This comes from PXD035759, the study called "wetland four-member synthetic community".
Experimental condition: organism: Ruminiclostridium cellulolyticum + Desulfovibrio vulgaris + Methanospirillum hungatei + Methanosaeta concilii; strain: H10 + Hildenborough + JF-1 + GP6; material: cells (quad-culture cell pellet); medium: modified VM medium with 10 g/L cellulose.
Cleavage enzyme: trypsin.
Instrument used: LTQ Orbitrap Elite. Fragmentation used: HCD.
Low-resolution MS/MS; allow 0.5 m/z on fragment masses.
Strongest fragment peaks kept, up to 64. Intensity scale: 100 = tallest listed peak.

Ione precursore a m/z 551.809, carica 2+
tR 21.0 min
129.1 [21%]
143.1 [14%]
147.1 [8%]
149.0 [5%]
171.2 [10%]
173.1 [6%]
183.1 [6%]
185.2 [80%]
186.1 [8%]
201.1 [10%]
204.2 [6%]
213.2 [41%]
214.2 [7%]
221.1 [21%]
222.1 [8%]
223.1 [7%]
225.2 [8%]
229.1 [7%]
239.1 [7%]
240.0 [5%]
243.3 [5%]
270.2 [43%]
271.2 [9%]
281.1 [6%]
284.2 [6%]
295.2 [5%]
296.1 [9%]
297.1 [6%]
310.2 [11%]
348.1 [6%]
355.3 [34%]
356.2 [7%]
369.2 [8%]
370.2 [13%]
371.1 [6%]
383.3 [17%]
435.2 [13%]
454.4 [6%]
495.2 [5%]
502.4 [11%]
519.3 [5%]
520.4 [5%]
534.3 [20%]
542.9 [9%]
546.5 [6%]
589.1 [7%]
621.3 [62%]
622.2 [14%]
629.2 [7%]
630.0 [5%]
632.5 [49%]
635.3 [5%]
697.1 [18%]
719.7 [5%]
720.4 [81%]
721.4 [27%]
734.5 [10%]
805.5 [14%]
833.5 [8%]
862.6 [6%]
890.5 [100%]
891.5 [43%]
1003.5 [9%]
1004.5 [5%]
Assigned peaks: y1 +K 147.1; y2 +G 204.2; y4 +GS 348.1; y5 +S 435.2; y7 +GE 621.3; y8 +V 720.4; y9 +I 833.5; y10 +G 890.5; y11 +L 1003.5; y11²⁺ 502.4; b2 +VL 213.2; b3 +G 270.2; b4 +I 383.3; y1-H2O 129.1; a2 185.2; a4 355.3; a5 454.4; parent-H2O²⁺ 542.9; y7+i 622.2; y8+i 721.4; y10+i 891.5; y11+i 1004.5
Peptide: VLGIVGESGSGK
Confidence: confident
Chemical formula: C47H83N13O17
Explained intensity: 62%
Cleavages seen: 9 of 11
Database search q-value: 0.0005
Source protein: Oligopeptide/dipeptide ABC transporter, ATPase subunit (Ccel_0046, B8I3V7)
Location: 37-48
Stretches of unproven order: G6-E7, G9-S10